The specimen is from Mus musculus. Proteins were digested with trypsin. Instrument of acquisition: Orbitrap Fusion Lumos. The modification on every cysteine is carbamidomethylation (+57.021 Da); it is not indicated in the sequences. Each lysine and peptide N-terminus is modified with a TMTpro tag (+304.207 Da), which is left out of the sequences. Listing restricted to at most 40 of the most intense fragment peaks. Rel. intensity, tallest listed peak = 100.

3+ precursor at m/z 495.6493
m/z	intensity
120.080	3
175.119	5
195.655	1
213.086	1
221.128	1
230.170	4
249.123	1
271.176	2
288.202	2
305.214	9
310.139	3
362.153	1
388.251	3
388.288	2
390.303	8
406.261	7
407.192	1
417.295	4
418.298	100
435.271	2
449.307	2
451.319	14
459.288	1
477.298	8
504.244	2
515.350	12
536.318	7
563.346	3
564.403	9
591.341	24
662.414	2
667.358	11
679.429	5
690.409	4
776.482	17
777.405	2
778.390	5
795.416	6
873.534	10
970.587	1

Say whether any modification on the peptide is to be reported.
None.

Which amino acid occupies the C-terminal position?
Lysine (K).

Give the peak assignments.
418.298 (b1) | 776.482 (y4) | 451.319 (y1) | 515.350 (b2) | 873.534 (y5) | 564.403 (y2) | 305.214 (cleaved tag) | 390.303 (a1) | 679.429 (y3) | 310.139 (internal PPD) | 504.244 (internal PPPPD) | 213.086 (internal PD) | 407.192 (internal PPPD) | 970.587 (y6)

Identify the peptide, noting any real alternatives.
LPPPPDIK - 99%

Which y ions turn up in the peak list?
y1, y2, y3, y4, y5 and y6.

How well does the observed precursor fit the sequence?
The m/z calculates to 495.6493, so the error is +0.1 ppm.